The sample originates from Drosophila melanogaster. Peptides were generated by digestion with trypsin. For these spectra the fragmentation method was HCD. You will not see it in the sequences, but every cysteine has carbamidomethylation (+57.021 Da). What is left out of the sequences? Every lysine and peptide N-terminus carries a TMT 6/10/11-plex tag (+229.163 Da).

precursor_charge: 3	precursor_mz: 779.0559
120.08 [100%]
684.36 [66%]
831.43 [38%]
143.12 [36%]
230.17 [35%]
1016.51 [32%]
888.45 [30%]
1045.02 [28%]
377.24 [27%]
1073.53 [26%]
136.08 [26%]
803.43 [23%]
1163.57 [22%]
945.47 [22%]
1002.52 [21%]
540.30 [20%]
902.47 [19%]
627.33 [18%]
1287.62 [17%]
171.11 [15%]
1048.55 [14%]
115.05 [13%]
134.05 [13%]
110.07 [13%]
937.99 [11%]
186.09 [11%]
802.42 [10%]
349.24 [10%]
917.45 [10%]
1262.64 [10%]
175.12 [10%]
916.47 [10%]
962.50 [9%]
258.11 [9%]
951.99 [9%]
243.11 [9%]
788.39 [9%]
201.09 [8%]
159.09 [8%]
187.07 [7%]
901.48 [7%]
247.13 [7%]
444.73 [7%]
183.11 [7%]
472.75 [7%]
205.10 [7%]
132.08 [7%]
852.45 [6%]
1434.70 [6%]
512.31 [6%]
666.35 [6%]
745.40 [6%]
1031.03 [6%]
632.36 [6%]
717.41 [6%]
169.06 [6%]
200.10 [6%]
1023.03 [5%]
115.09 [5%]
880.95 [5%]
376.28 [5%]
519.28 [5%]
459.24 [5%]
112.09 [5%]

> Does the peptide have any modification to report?
No modification to report.

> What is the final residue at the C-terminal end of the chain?
D, aspartate.

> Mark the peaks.
ion	m/z
imm(R-NH3)	112.09
GG internal	115.05
imm(F)	120.08
y1	134.05
imm(Y)	136.08
GL-CO internal	143.12
EG-H2O internal	169.06
GL internal	171.11
GQ internal	186.09
EG internal	187.07
GAA internal	200.10
AE internal	201.09
GF internal	205.10
tag ion	230.17
GGQ internal	243.11
y2	247.13
AEG internal	258.11
a1	349.24
b1	377.24
a2	512.31
b2	540.30
b3	627.33
b4-H2O	666.35
b4	684.36
y8	788.39
a5	803.43
b5	831.43
b13++	852.45
b14++	880.95
b6	888.45
y9	901.48
b15++	916.47
b7	945.47
b16++	951.99
b17++	1016.51
b18++	1045.02
y10	1048.55
b8	1073.53
y11	1163.57
y12	1262.64
b10	1287.62
b11	1434.70

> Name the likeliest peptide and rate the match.
FYSGFGGQVDFIRGAAEGLD
Confidence: confident, 99%
Competing matches: nothing close

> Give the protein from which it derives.
GM14349p (anon-WO0153538.36, Q9VAC1), residues 370 to 389.

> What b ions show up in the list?
b1, b2, b3, b4, b5, b6, b7, b8, b10, b11, b13, b14, b15, b16, b17 and b18.

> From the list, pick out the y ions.
y1, y2, y8, y9, y10, y11 and y12.

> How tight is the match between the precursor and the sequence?
Theory gives m/z 779.0567; the error is then -1.1 ppm.